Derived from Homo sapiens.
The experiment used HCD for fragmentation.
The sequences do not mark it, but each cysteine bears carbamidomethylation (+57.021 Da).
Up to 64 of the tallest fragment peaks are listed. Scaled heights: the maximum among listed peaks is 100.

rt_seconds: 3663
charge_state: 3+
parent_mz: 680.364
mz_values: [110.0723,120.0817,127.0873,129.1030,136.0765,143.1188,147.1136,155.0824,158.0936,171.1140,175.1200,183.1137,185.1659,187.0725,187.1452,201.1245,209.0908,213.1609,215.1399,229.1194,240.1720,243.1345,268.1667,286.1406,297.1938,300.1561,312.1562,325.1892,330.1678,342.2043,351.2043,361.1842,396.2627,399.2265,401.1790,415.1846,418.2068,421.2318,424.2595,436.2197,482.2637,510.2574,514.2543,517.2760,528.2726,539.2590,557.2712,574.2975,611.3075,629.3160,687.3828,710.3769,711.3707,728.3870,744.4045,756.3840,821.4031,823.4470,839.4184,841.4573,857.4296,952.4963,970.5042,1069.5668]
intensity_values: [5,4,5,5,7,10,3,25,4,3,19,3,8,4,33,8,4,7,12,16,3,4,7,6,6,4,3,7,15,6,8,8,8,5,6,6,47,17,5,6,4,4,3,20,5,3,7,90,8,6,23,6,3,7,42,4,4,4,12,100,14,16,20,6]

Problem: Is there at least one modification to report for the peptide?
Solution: No reportable modification.

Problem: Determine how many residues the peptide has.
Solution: Residue count: 20.

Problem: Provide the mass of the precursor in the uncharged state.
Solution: 2038.070 Da. Working: subtract the proton mass 1.00728 from the m/z, then multiply by 3.

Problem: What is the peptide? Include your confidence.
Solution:
1) TLDLGEVELVEPGLGVGGER [99%]

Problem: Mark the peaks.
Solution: 127.0873 internal PG-CO; 143.1188 internal LG-CO; 155.0824 internal PG; 158.0936 y1-NH3; 171.1140 internal LG; 175.1200 y1; 185.1659 internal LV-CO; 187.0725 internal GE; 187.1452 a2; 201.1245 internal LD-CO; 213.1609 internal LV; 215.1399 b2; 229.1194 internal LD; 243.1345 internal EL; 268.1667 internal PGL; 286.1406 internal DLG; 300.1561 internal LGE; 312.1562 b3-H2O; 325.1892 internal PGLG; 330.1678 b3; 342.2043 internal LDL; 361.1842 y3; 399.2265 internal LDLG; 401.1790 y4-NH3; 415.1846 internal DLGE; 418.2068 y4; 421.2318 y9(2+); 424.2595 internal PGLGV; 482.2637 b5-H2O; 517.2760 y5; 557.2712 y6-NH3; 574.2975 y6; 611.3075 b6-H2O; 629.3160 b6; 687.3828 y7; 710.3769 b7-H2O; 728.3870 b7; 744.4045 y8; 823.4470 y9-H2O; 839.4184 b8-H2O; 841.4573 y9; 857.4296 b8; 952.4963 b9-H2O

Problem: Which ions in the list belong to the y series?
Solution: y1, y3, y4, y5, y6, y7, y8 and y9.

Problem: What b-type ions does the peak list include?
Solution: b2, b3, b6, b7 and b8.

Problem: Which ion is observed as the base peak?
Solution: The ion at m/z 841.4573 is y9, corresponding to the last 9 residues (PGLGVGGER), charge 1+.

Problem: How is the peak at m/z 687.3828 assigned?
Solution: The ion y7 accounts for m/z 687.3828: the last 7 residues (LGVGGER), charge 1+.